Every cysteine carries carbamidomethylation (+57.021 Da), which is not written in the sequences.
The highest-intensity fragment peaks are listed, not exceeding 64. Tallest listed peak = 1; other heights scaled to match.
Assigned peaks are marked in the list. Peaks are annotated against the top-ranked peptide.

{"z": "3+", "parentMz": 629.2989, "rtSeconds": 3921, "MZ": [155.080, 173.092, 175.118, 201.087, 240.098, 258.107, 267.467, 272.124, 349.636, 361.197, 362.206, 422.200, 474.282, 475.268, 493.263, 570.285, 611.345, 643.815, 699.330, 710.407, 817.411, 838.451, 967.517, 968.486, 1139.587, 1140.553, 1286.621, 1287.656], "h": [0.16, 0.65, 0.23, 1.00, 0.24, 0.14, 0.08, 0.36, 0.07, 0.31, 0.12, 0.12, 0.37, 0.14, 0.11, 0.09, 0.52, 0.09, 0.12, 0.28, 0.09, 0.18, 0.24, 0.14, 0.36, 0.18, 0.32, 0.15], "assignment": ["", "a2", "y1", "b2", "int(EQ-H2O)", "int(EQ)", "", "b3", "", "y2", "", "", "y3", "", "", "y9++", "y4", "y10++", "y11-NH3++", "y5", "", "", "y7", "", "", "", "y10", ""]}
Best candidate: AEAAEQFGDEQVHIWR (prob. 99%)
Modifications: none
Elemental formula: C83H120N24O27
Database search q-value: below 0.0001
Order not shown by the fragments: A1-E2, A4-Q6, G8-D9, E10-Q11

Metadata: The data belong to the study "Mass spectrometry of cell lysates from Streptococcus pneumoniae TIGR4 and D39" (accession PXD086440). Organisms in this study: Streptococcus pneumoniae TIGR4 and Streptococcus pneumoniae D39. Filtered lysates separated on Superdex 75 SEC; fractions 4-5 concentrated (10 kDa cutoff), run on 12% SDS-PAGE, Coomassie-stained bands excised and trypsin-digested; LC-MS/MS on Q Exactive HF. Sample details: strain: D39; genotype: wild type; material: cell lysate; extract: size-exclusion fractions 4-5, >10 kDa, SDS-PAGE band. Digested with trypsin. Analysis was carried out on Q Exactive HF.